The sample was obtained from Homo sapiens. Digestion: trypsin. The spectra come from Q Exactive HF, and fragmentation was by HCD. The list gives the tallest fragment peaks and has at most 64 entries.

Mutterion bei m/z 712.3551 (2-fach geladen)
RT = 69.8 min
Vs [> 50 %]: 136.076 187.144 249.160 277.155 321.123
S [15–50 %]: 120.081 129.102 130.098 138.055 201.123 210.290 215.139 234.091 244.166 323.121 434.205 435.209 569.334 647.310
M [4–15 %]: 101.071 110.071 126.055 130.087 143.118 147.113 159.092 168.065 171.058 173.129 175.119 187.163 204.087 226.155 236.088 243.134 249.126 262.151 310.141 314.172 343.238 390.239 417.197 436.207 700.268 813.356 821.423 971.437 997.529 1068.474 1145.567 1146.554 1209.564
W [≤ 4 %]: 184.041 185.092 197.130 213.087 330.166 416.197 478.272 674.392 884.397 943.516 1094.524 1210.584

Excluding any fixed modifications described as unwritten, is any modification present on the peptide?
Yes. Modification entry: oxidation on M6.

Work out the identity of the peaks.
147.113 -> y1 | 244.166 -> y2 | 343.238 -> y3 | 674.392 -> y6 | 821.423 -> y7 | 1209.564 -> y10 | 215.139 -> b2 | 330.166 -> b3 | 417.197 -> b4 | 129.102 -> y1-H2O | 130.087 -> y1-NH3 | 226.155 -> y2-H2O | 1145.567 -> y10-CH4SO | 197.130 -> b2-H2O | 187.144 -> a2 | 159.092 -> imm. W

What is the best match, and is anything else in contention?
TIDSWM[+15.9949]SIMVPK
Conf.: fairly confident
Not ruled out: n/a